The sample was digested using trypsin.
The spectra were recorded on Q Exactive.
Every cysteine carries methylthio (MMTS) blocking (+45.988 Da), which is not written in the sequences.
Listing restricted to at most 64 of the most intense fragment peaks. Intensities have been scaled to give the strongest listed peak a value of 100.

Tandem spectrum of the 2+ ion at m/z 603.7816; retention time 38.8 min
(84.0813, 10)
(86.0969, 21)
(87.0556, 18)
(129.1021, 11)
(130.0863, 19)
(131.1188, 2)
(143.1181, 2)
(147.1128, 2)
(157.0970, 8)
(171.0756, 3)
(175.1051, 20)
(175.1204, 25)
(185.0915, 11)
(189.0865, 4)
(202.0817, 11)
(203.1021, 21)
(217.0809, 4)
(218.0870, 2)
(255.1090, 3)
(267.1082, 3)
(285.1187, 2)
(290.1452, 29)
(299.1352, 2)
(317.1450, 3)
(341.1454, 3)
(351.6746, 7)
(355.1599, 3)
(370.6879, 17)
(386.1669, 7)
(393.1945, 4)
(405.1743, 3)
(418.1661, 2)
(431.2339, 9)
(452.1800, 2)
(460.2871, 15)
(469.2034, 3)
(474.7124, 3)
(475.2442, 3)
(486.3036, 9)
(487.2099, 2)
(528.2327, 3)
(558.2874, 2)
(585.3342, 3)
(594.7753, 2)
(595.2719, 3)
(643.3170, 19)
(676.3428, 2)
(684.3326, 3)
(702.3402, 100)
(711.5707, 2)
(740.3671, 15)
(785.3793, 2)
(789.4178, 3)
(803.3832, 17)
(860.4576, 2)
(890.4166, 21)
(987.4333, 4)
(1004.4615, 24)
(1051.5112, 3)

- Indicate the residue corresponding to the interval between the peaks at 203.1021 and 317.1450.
  Difference 114.0429, in line with asparagine (N) (residue mass 114.0429).

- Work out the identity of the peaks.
  - 175.1204: y1+ +R
- 290.1452: y2+ +D
- 405.1743: y3+ +D
- 702.3402: y6+ +PSI
- 351.6746: y6++
- 803.3832: y7+ +T
- 890.4166: y8+ +S
- 1004.4615: y9+ +N
- 203.1021: b2+ +TT
- 317.1450: b3+ +N
- 684.3326: y6-H2O+
- 393.1945: y7-H2O++
- 987.4333: y9-NH3+
- 185.0915: b2-H2O+
- 299.1352: b3-H2O+
- 386.1669: b4-H2O+
- 487.2099: b5-H2O+
- 175.1051: a2+
- 594.7753: p-H2O++
- 595.2719: p-NH3++
- 171.0756: ST-H2O internal
- 189.0865: ST internal
- 202.0817: NS internal
- 528.2327: PSIDD internal
- 86.0969: imm. L/I
- 87.0556: imm. N

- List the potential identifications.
  TTNSTPSIDDR 0.99

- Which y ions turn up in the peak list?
  y1, y2, y3, y6, y7, y8 and y9.